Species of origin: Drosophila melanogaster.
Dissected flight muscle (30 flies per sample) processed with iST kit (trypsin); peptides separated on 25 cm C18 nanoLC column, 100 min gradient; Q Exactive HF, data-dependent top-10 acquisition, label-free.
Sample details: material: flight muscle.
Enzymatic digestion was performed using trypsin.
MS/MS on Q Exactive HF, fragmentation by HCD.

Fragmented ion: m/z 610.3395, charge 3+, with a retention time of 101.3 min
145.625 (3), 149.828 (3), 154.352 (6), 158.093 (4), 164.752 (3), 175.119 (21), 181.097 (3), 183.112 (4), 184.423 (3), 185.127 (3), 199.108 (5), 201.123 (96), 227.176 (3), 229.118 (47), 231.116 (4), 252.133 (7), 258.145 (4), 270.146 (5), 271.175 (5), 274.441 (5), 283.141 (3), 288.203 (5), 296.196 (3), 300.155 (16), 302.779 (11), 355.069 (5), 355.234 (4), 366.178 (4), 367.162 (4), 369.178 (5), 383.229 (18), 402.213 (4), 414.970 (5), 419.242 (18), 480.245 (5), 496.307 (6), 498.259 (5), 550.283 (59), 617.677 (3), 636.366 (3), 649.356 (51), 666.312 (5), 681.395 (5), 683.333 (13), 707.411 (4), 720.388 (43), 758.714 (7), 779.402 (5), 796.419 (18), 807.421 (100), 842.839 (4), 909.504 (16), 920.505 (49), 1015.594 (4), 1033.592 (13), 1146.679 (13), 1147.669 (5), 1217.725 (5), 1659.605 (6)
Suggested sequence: DLANPTALLLSAVMMLR
Estimated confidence: firm
Other contenders: nothing close
Modified residues: none
Elemental formula: C80H141N21O23S2
Calculated mass: 1827.9951 Da
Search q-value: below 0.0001
Source protein: Probable isocitrate dehydrogenase [NAD] subunit alpha, mitochondrial (Idh3a, Q9VWH4)
Protein positions: 315-331
Measured neutral mass: 1827.997 Da
Stretches of unproven order: D1-L2, N4-A7
Marked peaks: 807.421 (y7), 201.123 (a2), 550.283 (y4), 649.356 (y5), 920.505 (y8), 229.118 (b2), 720.388 (y6), 175.119 (y1), 796.419 (b8), 419.242 (y3), 383.229 (int(PTAL)), 300.155 (b3), 909.504 (b9), 1033.592 (y9), 683.333 (b7), 1146.679 (y10), 252.133 (int(PTA-H2O)), 288.203 (y2), 271.175 (y2-NH3), 270.146 (int(PTA)), 666.312 (b7-NH3), 199.108 (int(PT)), 402.213 (y3-NH3), 231.116 (int(VM)), 258.145 (int(SAV)), 158.093 (y1-NH3), 227.176 (int(LL)), 181.097 (int(PT-H2O)), 185.127 (int(LA)), 283.141 (int(ANP))